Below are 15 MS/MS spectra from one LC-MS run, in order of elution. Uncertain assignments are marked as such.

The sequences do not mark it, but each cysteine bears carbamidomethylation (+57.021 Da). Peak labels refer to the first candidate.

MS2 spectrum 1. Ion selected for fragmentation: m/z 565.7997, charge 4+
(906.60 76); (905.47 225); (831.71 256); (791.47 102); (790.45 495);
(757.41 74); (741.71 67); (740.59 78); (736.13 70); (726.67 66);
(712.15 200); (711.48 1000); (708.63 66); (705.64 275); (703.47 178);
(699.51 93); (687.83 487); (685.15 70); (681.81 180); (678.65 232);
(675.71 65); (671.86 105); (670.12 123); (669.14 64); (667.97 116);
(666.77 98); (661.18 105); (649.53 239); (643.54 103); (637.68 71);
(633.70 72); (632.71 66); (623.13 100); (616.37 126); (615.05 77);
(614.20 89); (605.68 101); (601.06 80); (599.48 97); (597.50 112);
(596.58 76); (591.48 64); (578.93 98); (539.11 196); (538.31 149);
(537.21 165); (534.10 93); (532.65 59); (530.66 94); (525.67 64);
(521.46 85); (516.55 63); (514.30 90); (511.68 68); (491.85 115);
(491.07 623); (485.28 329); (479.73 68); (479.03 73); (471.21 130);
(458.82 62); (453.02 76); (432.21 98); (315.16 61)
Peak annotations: 315.16 is b3; 432.21 is y4; 471.21 is b5; 491.07 is b14 3+; 616.37 is y6; 678.65 is b13 2+; 687.83 is y20 3+; 703.47 is y7; 711.48 is y21 3+; 736.13 is b14 2+; 790.45 is y8; 791.47 is y8 isotope; 831.71 is y16 2+; 905.47 is y9; 906.60 is y9 isotope
Peptide call: KADGVKPQTNSTKN[+0.9840]SSAITSPK
Confidence in the match: likely, 70%
Competing matches: KADGVKPQTN[+0.9840]STKNSSAITSPK - unlikely, 15%; KADGVKPQ[+0.9840]TNSTKNSSAITSPK - unlikely, 10%
Localization is not certain.
Observed mass: 2259.170 Da

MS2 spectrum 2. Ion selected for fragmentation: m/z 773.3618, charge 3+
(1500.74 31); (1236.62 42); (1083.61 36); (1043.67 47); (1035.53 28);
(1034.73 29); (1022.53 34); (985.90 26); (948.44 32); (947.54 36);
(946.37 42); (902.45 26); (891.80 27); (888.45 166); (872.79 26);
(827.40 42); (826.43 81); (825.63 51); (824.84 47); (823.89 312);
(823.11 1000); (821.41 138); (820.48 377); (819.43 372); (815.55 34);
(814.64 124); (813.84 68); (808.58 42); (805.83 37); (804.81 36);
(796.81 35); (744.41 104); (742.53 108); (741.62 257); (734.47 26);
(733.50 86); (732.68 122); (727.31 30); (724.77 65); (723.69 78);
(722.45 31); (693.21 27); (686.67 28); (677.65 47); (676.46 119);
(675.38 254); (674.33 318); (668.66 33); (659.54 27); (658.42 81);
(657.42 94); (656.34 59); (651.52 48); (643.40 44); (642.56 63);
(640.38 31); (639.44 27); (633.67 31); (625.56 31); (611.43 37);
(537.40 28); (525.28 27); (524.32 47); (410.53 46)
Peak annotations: 537.40 is y5; 651.52 is y6; 656.34 is b6-H2O; 657.42 is b6-NH3; 674.33 is b6; 722.45 is y7; 741.62 is b14-H2O 2+; 819.43 is y8; 823.11 is y16 2+; 1236.62 is y12
Peptide call: KNDTSQPPTLN[+0.9840]SSQPANSTDSK
Confidence in the match: possible, 45%
Competing matches: KNDTSQPPTLNSSQ[+0.9840]PANSTDSK - unlikely, 35%; KNDTSQPPTLNSSQPAN[+0.9840]STDSK - unlikely, 5%
Localization is not certain.
Observed mass: 2317.064 Da

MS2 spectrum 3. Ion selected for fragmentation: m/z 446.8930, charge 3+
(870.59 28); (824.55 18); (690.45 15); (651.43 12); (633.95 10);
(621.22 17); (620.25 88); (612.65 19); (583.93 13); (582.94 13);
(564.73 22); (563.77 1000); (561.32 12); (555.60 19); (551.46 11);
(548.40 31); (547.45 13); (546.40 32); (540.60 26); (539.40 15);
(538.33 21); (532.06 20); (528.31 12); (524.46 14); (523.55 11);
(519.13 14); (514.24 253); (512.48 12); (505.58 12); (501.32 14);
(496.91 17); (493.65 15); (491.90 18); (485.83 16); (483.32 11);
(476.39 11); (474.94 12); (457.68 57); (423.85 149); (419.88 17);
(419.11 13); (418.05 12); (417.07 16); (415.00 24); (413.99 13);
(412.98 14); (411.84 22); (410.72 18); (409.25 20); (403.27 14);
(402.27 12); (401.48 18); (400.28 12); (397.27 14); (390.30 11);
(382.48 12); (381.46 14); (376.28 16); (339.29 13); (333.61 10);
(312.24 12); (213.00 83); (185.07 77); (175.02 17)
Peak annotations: 457.68 is y7 2+; 514.24 is y8 2+; 538.33 is y4-NH3; 540.60 is b5; 563.77 is y9 2+; 620.25 is y10 2+
Peptide call: VLVLDDT[+27.9949]NHER
Confidence in the match: probable, 85%
Matched intensity: 55%
Observed mass: 1337.657 Da

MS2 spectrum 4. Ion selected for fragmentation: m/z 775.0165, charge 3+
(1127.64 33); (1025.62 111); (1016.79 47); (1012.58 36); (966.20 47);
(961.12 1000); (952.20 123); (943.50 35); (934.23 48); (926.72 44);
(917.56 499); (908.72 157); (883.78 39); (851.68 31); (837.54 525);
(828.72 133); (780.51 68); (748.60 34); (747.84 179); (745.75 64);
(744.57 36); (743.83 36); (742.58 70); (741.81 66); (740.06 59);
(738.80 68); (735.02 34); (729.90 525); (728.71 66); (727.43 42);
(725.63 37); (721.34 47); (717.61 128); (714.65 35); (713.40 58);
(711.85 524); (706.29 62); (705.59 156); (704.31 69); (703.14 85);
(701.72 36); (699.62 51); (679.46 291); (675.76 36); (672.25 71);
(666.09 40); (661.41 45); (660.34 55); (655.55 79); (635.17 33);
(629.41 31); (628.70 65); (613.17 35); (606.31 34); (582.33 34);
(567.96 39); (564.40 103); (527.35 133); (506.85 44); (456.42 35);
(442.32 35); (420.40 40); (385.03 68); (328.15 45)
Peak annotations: 456.42 is y4; 527.35 is y5; 564.40 is y10 2+; 655.55 is y6; 679.46 is y12 2+; 711.85 is b13-H2O 2+ or y19-H2O 3+; 729.90 is y13 2+; 780.51 is y14 2+; 828.72 is y15-H2O 2+; 837.54 is y15 2+; 908.72 is y16-H2O 2+; 917.56 is y16 2+; 952.20 is y17-H2O 2+; 961.12 is y17 2+; 1012.58 is y9; 1025.62 is y18 2+; 1127.64 is y10
Peptide call: [+27.9949]-GSTESCNTTTEDEDLKAAPLR
Confidence in the match: unlikely, 35%
Competing matches: GS[+27.9949]TESCNTTTEDEDLKAAPLR - unlikely, 30%; GST[+27.9949]ESCNTTTEDEDLKAAPLR - unlikely, 20%
Localization is not certain.
Observed mass: 2322.028 Da

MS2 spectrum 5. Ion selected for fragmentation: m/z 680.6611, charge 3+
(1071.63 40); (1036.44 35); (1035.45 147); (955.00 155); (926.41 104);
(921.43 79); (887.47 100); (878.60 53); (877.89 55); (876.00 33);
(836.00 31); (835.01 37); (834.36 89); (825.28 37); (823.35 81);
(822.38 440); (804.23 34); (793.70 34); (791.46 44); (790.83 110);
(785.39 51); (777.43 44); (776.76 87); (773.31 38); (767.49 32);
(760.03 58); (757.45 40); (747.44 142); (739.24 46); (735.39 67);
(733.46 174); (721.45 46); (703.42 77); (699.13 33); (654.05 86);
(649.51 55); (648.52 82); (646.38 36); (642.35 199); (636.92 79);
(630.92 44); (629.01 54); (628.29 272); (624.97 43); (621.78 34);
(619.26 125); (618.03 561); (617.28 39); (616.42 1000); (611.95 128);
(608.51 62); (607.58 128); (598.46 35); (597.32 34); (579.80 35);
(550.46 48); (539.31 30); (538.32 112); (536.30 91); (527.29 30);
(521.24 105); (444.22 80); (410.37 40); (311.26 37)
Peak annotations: 536.30 is y10 2+; 618.03 is y18 3+; 628.29 is y12 2+; 703.42 is y6; 733.46 is y14 2+; 776.76 is y15 2+; 785.39 is b8; 834.36 is y16 2+; 877.89 is y17 2+; 887.47 is y8; 926.41 is y18 2+; 955.00 is y19 2+; 1071.63 is y10
Peptide call: MGPSS[+27.9949]SPIPSPSPSPTDSKR
Confidence in the match: likely, 65%
Competing matches: MGPSSS[+27.9949]PIPSPSPSPTDSKR - unlikely, 10%; MGPS[+27.9949]SSPIPSPSPSPTDSKR - unlikely, 10%
Localization is not certain.
Observed mass: 2038.961 Da

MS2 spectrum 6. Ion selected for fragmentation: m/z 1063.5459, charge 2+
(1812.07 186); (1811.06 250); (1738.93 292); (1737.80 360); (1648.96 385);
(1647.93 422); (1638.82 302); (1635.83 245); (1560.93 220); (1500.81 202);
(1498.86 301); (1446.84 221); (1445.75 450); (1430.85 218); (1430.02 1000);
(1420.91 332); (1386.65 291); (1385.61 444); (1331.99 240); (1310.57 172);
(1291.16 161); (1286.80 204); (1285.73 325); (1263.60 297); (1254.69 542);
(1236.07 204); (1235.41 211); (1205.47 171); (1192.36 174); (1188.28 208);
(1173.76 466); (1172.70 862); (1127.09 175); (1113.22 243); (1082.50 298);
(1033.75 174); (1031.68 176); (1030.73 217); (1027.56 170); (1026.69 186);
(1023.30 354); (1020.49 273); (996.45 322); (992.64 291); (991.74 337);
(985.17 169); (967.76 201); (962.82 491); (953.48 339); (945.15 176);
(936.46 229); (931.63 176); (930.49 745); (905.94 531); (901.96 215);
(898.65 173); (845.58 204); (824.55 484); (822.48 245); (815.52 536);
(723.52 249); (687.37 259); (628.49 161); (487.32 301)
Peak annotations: 487.32 is y4; 687.37 is y6; 723.52 is y12 2+; 815.52 is y7; 824.55 is y14 2+; 905.94 is y15 2+; 930.49 is y8; 931.63 is y8 isotope; 936.46 is b8-NH3; 953.48 is b8; 962.82 is y16 2+; 1172.70 is y10; 1173.76 is y10 isotope; 1285.73 is y11; 1286.80 is y11 isotope; 1310.57 is b11; 1445.75 is y12; 1446.84 is y12 isotope; 1560.93 is y13; 1638.82 is b14; 1647.93 is y14; 1648.96 is y14 isotope; 1737.80 is b15; 1738.93 is b15 isotope; 1811.06 is y15; 1812.07 is y15 isotope
Peptide call: NSLYSDCIIEDKTVVLQK via the M+1 peak
Confidence in the match: confident, 99%
Matched intensity: 49%
Observed mass: 2125.077 Da (M+1 peak)

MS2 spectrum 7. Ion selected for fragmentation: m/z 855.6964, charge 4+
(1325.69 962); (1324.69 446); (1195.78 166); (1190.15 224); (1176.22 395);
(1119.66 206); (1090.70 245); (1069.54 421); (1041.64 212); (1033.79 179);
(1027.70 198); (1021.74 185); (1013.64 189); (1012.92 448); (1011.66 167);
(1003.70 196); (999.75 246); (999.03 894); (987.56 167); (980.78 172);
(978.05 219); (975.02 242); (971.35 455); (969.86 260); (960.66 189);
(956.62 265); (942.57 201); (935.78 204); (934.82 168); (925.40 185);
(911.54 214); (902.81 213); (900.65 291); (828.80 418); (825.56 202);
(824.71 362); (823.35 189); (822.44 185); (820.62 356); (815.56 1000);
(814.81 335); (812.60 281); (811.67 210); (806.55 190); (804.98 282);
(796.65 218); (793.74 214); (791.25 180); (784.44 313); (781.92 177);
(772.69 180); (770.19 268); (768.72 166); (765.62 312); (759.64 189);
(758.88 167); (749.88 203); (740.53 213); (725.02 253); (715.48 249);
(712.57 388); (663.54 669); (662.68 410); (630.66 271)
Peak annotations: 712.57 is y15 2+; 715.48 is y7; 725.02 is b14 2+; 784.44 is b24 3+; 942.57 is b19 2+; 999.03 is b20 2+; 1012.92 is y32 3+; 1069.54 is y11; 1090.70 is b10; 1119.66 is b23 2+; 1176.22 is b24 2+
Peptide call: RLNNLSPASHLASSSPPPGLPSGLPSGLPS[+27.9949]GSPSR
Confidence in the match: unlikely, 10%
Competing matches: RLNNLSPASHLASSSPPPGLPSGLPSGLPSGS[+27.9949]PSR - unlikely, 10%; RLNNLSPASHLASSSPPPGLPSGLPSGLPSGSPS[+27.9949]R - unlikely, 10%
Localization is not certain.
Observed mass: 3418.756 Da

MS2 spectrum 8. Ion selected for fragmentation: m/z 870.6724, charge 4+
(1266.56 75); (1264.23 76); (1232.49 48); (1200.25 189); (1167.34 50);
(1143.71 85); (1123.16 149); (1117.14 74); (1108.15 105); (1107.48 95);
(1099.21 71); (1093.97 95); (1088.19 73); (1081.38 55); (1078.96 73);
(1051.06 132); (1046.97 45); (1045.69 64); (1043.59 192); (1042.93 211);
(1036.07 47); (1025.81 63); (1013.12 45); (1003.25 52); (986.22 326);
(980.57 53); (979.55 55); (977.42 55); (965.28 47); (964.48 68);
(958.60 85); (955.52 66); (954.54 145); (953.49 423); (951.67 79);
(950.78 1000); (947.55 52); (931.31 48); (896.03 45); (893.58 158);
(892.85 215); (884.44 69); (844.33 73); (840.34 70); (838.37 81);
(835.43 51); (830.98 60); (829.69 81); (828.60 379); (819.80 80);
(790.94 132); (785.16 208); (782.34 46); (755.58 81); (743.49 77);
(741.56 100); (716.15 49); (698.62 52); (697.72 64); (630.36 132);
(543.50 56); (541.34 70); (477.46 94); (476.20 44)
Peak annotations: 477.46 is y9 2+; 630.36 is y6; 741.56 is y14 2+; 743.49 is y7; 755.58 is b13 2+; 785.16 is y15 2+; 790.94 is b14 2+; 828.60 is y16 2+; 892.85 is y17 2+; 950.78 is y18 2+; 953.49 is y9; 954.54 is y9 isotope; 958.60 is y27 3+; 986.22 is y19 2+; 1042.93 is y20 2+; 1051.06 is y29 3+; 1093.97 is y30 3+; 1107.48 is y21 2+; 1123.16 is y31 3+; 1143.71 is b21 2+; 1167.34 is b10; 1200.25 is b22 2+; 1264.23 is b23 2+; 1266.56 is b11
Peptide call: ISENYS[+27.9949]DKSDVENADESSSSILKPLISPAAER
Confidence in the match: unlikely, 25%
Competing matches: IS[+27.9949]ENYSDKSDVENADESSSSILKPLISPAAER - unlikely, 25%; [+27.9949]-ISENYSDKSDVENADESSSSILKPLISPAAER - unlikely, 15%; ISENYSDKS[+27.9949]DVENADESSSSILKPLISPAAER - unlikely, 10%
Localization is not certain.
Observed mass: 3478.660 Da

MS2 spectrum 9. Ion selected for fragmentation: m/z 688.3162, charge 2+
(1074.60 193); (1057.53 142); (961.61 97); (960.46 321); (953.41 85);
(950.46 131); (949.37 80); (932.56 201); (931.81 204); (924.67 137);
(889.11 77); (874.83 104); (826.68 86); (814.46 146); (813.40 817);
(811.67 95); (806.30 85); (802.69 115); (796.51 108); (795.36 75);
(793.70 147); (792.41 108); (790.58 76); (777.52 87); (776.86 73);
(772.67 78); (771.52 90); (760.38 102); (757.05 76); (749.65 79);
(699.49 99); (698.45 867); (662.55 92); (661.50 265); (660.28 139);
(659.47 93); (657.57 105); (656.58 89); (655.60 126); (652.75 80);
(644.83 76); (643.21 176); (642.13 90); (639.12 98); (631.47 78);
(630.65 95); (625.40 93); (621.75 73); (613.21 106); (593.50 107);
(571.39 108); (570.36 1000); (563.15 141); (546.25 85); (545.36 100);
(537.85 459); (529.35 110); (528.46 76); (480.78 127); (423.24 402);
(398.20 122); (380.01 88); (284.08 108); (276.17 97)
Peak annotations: 276.17 is y2; 284.08 is b3-H2O; 398.20 is b4-H2O or y6-H2O 2+; 423.24 is y3; 480.78 is y7 2+; 537.85 is y8 2+; 563.15 is b5; 570.36 is y4; 571.39 is y4 isotope; 621.75 is y10-H2O 2+; 660.28 is b6-H2O; 698.45 is y5; 699.49 is y5 isotope; 795.36 is y6-H2O; 806.30 is b7; 813.40 is y6; 814.46 is y6 isotope; 953.41 is b8; 960.46 is y7; 961.61 is y7 isotope; 1057.53 is y8-NH3; 1074.60 is y8
Peptide call: S[+27.9949]GENFDKFFTR
Confidence in the match: possible, 50%
Competing matches: [+27.9949]-SGENFDKFFTR - unlikely, 35%
Localization is not certain.
Observed mass: 1374.618 Da

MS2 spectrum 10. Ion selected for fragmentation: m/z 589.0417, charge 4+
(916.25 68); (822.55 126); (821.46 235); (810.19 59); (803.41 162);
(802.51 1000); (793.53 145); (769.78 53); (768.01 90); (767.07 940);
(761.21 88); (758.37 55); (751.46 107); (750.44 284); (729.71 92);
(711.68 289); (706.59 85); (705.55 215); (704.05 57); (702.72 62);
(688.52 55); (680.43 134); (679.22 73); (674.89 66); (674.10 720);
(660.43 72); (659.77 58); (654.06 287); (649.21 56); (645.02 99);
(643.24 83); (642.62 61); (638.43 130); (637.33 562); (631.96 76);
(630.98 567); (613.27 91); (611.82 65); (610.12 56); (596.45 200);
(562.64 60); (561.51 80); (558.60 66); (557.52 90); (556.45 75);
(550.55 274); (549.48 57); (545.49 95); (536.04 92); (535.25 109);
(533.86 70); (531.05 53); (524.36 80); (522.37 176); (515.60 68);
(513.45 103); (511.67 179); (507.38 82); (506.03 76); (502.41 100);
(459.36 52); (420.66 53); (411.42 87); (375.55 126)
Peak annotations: 411.42 is y7 2+; 522.37 is y4; 524.36 is y9 2+; 596.45 is b10 2+; 637.33 is y5; 638.43 is y5 isotope; 645.02 is b11-H2O 2+; 654.06 is b11 2+; 750.44 is y6; 751.46 is y6 isotope; 767.07 is b13 2+; 793.53 is b14-H2O 2+; 802.51 is b14 2+; 821.46 is y7; 822.55 is y7 isotope
Peptide call: FVHSENQHLVS[+27.9949]PEALDFLDK
Confidence in the match: unlikely, 25%
Competing matches: FVHS[+27.9949]ENQHLVSPEALDFLDK - unlikely, 10%
Localization is not certain.
Observed mass: 2352.138 Da

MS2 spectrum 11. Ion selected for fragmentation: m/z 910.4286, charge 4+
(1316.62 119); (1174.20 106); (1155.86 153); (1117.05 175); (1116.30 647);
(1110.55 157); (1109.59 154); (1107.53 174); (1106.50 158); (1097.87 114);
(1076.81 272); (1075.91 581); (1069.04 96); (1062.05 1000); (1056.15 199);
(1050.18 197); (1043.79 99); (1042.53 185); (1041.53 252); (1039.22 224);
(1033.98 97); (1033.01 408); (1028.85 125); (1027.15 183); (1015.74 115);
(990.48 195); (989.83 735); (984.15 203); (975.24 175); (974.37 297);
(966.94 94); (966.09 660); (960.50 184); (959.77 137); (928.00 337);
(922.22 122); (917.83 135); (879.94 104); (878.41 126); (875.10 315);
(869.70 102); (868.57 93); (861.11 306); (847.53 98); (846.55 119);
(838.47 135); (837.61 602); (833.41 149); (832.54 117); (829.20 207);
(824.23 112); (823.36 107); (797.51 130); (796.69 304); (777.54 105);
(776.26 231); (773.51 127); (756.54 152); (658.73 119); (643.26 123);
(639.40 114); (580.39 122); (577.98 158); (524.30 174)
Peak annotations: 524.30 is y4; 639.40 is y5; 796.69 is y13 2+; 846.55 is b14 2+; 861.11 is y14 2+; 875.10 is y21 3+; 917.83 is y15 2+; 966.09 is y24 3+; 974.37 is y16 2+; 989.83 is y25 3+; 1041.53 is y8; 1042.53 is y8 isotope; 1106.50 is y18 2+; 1117.05 is b19 2+; 1174.20 is b20 2+
Peptide call: EYYSEADASHCIHQILESVNHIHQHDIVHR via the M+1 peak
Confidence in the match: likely, 75%
Competing matches: EYYSEADASHCIHQILESVN[+0.9840]HIHQHDIVHR - unlikely, 10%
Observed mass: 3637.685 Da (M+1 peak)

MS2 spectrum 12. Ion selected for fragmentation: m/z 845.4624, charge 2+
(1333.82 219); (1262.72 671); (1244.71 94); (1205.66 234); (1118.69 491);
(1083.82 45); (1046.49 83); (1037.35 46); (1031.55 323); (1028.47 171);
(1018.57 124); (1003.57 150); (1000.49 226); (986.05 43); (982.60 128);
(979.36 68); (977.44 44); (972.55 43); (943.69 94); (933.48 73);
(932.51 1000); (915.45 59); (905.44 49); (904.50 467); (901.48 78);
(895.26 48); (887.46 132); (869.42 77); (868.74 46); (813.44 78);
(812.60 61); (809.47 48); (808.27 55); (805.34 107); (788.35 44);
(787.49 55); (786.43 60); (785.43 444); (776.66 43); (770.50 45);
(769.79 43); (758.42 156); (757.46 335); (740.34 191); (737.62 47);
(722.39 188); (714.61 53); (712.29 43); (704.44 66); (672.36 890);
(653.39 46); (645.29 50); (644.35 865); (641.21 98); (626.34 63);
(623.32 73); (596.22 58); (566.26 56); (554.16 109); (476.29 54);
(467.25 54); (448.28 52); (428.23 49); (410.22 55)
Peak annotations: 410.22 is b5-H2O; 428.23 is b5; 467.25 is b6-H2O; 476.29 is y4; 554.16 is b7-H2O; 672.36 is y6; 740.34 is b9-H2O; 785.43 is y7; 786.43 is y7 isotope; 887.46 is b10-H2O; 905.44 is b10; 915.45 is y8-NH3; 932.51 is y8; 933.48 is y8 isotope; 1000.49 is b11-H2O; 1018.57 is b11; 1031.55 is y9; 1118.69 is y10; 1205.66 is y11; 1244.71 is y12-H2O; 1262.72 is y12; 1333.82 is y13
Peptide call: VGSLAGSSVFLPVS[+27.9949]VSR
Confidence in the match: possible, 45%
Competing matches: VGSLAGSSVFLPVSVS[+27.9949]R - possible, 40%
Localization is not certain.
Observed mass: 1688.910 Da

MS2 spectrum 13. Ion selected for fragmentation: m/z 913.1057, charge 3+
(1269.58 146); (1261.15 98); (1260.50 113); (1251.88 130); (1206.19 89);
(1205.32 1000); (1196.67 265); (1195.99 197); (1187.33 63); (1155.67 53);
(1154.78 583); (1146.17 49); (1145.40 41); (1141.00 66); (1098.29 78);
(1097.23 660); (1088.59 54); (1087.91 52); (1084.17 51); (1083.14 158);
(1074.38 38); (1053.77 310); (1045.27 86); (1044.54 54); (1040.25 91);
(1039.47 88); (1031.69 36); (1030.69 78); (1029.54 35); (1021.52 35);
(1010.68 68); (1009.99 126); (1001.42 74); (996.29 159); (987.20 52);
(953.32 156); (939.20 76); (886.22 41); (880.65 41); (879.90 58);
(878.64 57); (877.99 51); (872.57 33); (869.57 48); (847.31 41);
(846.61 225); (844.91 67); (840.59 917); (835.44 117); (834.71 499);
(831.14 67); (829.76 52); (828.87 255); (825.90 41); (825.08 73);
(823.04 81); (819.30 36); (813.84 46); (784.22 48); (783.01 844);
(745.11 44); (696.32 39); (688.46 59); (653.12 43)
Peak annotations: 688.46 is y12 2+; 745.11 is y13 2+; 844.91 is y15 2+; 846.61 is y23 3+; 953.32 is y17 2+ or b18 2+; 1009.99 is y18 2+; 1053.77 is y19 2+; 1097.23 is y20 2+; 1154.78 is y21 2+; 1205.32 is y22 2+; 1269.58 is y23 2+
Peptide call: SLQTDSSNTDT[+27.9949]ALATLEEALSEKER
Confidence in the match: unlikely, 10%
Competing matches: SLQTDS[+27.9949]SNTDTALATLEEALSEKER - unlikely, 10%; SLQTDSS[+27.9949]NTDTALATLEEALSEKER - unlikely, 5%; SLQTDSSNT[+27.9949]DTALATLEEALSEKER - unlikely, 5%
Localization is not certain.
Observed mass: 2736.295 Da

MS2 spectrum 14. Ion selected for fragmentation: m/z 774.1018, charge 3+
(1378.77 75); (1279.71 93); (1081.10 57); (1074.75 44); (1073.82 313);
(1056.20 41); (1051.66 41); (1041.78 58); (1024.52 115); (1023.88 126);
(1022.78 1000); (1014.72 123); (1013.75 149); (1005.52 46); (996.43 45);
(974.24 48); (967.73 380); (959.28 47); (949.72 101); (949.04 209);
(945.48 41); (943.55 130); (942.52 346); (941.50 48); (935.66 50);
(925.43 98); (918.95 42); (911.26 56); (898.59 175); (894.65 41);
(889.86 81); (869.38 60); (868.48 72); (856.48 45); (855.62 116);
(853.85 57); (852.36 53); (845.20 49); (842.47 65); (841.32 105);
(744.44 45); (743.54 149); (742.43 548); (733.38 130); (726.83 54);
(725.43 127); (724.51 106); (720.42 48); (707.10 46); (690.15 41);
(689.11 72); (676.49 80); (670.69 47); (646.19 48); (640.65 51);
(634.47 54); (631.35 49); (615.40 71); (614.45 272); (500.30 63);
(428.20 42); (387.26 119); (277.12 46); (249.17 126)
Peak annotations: 249.17 is a2; 277.12 is b2; 387.26 is y3; 500.30 is y4; 614.45 is y5; 615.40 is y5 isotope; 631.35 is b11-H2O 2+; 724.51 is y6-H2O or b13-H2O 2+; 725.43 is y6-NH3 or a6; 733.38 is b13 2+; 742.43 is y6; 743.54 is y6 isotope; 841.32 is y15 2+; 855.62 is y7; 856.48 is y7 isotope; 868.48 is b7; 898.59 is y16 2+; 942.52 is y8; 943.55 is y8 isotope; 949.04 is y17 2+; 967.73 is b17 2+; 996.43 is b8; 1013.75 is y18-H2O 2+; 1022.78 is y18 2+; 1024.52 is b18 2+ or y9-NH3; 1041.78 is y9; 1073.82 is b19 2+; 1279.71 is b11; 1378.77 is b12
Peptide call: YIFTS[+27.9949]LDKPSVVSLQNLIVR
Confidence in the match: probable, 85%
Matched intensity: 72%
Observed mass: 2319.284 Da

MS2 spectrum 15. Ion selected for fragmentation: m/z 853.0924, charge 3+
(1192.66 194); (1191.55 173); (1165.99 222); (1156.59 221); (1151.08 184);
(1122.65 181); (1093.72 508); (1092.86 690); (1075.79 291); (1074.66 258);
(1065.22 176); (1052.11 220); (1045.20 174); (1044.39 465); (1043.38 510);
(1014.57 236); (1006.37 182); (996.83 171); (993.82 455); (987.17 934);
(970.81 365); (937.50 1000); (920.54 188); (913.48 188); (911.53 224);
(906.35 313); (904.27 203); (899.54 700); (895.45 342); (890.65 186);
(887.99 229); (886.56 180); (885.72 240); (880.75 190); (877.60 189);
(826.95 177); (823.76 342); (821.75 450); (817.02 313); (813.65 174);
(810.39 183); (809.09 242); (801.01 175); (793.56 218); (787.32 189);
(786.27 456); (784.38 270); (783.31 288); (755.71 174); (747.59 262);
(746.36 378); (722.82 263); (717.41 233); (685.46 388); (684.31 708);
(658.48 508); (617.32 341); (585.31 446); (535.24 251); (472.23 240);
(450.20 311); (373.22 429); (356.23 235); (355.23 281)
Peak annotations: 373.22 is y3; 472.23 is y4; 585.31 is y5; 617.32 is b5; 684.31 is y6; 685.46 is y6 isotope; 746.36 is b6; 823.76 is b13 2+; 887.99 is b14 2+; 906.35 is y15 2+; 911.53 is y8; 937.50 is b15 2+; 970.81 is y16 2+; 987.17 is b16 2+; 1043.38 is b17 2+; 1074.66 is y9; 1092.86 is b18 2+; 1191.55 is b10
Peptide call: LDQLFEMADQYQ[+0.9840]YQVVLVEPK
Confidence in the match: possible, 60%
Competing matches: LDQLFEMADQ[+0.9840]YQYQVVLVEPK - unlikely, 35%
Localization is not certain.
Observed mass: 2556.255 Da

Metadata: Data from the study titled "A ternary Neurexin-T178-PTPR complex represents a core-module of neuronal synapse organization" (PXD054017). Organisms in this study: Mus musculus and Rattus norvegicus. Recorded for this sample: material: brain membrane fraction; genotype: NRX3 knockout; treatment: affinity purification with anti-NRX3; method: Orbitrap Elite, CID top10. The enzyme used for digestion was trypsin. MS/MS fragmentation: CID. Fragment tolerance: 0.5 m/z.